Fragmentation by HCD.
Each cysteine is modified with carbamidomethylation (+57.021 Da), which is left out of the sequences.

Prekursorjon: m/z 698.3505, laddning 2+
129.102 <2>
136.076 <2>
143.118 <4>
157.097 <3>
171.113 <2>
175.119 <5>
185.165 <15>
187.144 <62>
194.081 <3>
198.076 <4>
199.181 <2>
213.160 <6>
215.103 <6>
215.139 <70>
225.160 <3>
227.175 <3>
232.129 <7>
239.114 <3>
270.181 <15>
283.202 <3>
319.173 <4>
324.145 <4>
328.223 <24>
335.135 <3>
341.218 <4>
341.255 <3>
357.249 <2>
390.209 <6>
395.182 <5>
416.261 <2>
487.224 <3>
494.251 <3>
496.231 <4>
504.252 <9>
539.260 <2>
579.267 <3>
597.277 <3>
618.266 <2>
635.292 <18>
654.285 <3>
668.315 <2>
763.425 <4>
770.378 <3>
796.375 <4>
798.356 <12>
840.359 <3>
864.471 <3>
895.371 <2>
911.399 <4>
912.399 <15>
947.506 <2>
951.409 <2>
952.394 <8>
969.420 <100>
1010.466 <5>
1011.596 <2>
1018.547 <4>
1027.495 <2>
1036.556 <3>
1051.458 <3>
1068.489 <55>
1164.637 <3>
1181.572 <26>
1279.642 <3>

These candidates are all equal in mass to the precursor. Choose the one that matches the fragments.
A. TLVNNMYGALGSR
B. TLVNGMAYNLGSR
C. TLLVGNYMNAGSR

C = TLLVGNYMNAGSR. In terms of matched b and y ions, the counts are 4 for A, 4 for B and 12 for C.

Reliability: 90%
Matched peaks: 129.102 internal-VG-CO; 136.076 immonium Y; 157.097 internal-VG; 175.119 y1; 185.165 internal-LV-CO; 187.144 a2; 199.181 internal-LL-CO; 213.160 internal-LV; 215.139 b2; 227.175 internal-LL; 270.181 internal-LVG; 319.173 y3; 328.223 b3; 335.135 internal-GNY; 390.209 y4; 487.224 y5-NH3; 504.252 y5; 618.266 y6-NH3; 635.292 y6; 798.356 y7; 895.371 y8-NH3; 912.399 y8; 951.409 y9-H2O; 952.394 y9-NH3; 969.420 y9; 1051.458 y10-NH3; 1068.489 y10; 1181.572 y11